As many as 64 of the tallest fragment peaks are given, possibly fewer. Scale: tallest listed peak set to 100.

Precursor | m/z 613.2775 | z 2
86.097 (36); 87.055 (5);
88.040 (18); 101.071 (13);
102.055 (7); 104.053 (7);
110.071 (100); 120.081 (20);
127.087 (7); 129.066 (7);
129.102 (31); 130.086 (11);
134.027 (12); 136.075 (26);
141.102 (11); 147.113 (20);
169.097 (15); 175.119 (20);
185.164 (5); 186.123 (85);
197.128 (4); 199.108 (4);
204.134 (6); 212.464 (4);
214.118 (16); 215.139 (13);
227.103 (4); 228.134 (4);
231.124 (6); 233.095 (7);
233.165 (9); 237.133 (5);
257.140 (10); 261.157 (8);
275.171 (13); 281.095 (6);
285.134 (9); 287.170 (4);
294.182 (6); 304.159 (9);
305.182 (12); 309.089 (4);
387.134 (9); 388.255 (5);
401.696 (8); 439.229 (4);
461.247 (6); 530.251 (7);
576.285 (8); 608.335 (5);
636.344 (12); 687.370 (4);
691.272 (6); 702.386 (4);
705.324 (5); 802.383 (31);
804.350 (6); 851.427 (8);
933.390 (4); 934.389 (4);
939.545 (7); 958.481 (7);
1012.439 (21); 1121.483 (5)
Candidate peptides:
* NVC(cm)NENSLFK, probability 0.80
* none of these, probability 0.20
Observed mass: 1224.540 Da
Assignments: [(86.097, "Imm-L/I"), (87.055, "a1"), (102.055, "Imm-E"), (120.081, "Imm-F"), (129.102, "y1-H2O"), (130.086, "y1-NH3"), (147.113, "y1"), (186.123, "a2"), (214.118, "b2"), (294.182, "y2"), (608.335, "y5"), (851.427, "y7"), (1012.439, "y8")]

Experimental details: The study covers Callithrix jacchus and Mus musculus. The study tracks how the protein composition of the postsynaptic density changes during brain development in mice (2 to 12 weeks) and common marmosets (0 to 24 months) using label-free proteomics of purified postsynaptic density fractions. This dataset holds a single marmoset brain run, so it supports no within-dataset comparison. Sample conditions: health: normal; time: adult; extract: postsynaptic density fraction. Digestion protease: trypsin. Instrument: Q Exactive HF-X, HCD.